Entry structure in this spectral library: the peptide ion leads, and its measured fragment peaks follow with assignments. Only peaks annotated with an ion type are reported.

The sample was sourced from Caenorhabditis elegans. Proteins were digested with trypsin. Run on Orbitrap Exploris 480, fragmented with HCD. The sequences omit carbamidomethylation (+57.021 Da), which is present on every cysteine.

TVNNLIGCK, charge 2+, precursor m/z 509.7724
<pre>
  173.127|100 <a2>
  818.414|50 <y7>
  364.163|26 <y3>
  201.122|20 <b2>
  477.244|18 <y4>
  342.175|11 <internal-NNL>
  129.102|11 <y1-H2O>
  704.372|10 <y6>
  147.112|10 <y1>
  229.092|9 <internal-NN>
  801.389|8 <y7-NH3>
  590.331|6 <y5>
  307.141|6 <y2>
  130.085|5 <y1-NH3>
  315.164|2 <b3>
  297.154|2 <b3-H2O>
  542.290|2 <b5>
  183.113|2 <b2-H2O>
  214.117|2 <internal-VN>
</pre>
Est. probability: 0.99

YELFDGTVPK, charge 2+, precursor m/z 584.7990
<pre>
  136.075|100 <immonium Y>
  265.117|68 <a2>
  293.112|61 <b2>
  244.165|49 <y2>
  120.080|40 <immonium F>
  876.476|35 <y8>
  763.399|30 <y7>
  616.325|16 <y6>
  129.102|10 <y1-H2O>
  501.300|9 <y5>
  147.112|7 <y1>
  1005.523|7 <y9>
</pre>
Est. probability: 0.99

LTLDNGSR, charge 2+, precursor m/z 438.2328
<pre>
  661.322|100 <y6>
  762.369|62 <y7>
  187.143|59 <a2>
  548.239|58 <y5>
  433.213|45 <y4>
  215.138|33 <b2>
  197.127|15 <b2-H2O>
  319.170|7 <y3>
  175.118|7 <y1>
  744.366|5 <y7-H2O>
  644.294|5 <y6-NH3>
  331.163|5 <y6++>
  310.210|4 <b3-H2O>
  416.188|4 <y4-NH3>
  531.214|4 <y5-NH3>
  229.117|3 <internal-LD>
  429.225|2 <precursor-H2O++>
  643.312|2 <y6-H2O>
  330.166|2 <internal-TLD>
  530.231|2 <y5-H2O>
  158.092|2 <y1-NH3>
  201.123|2 <internal-LD-CO>
</pre>
Est. probability: 0.99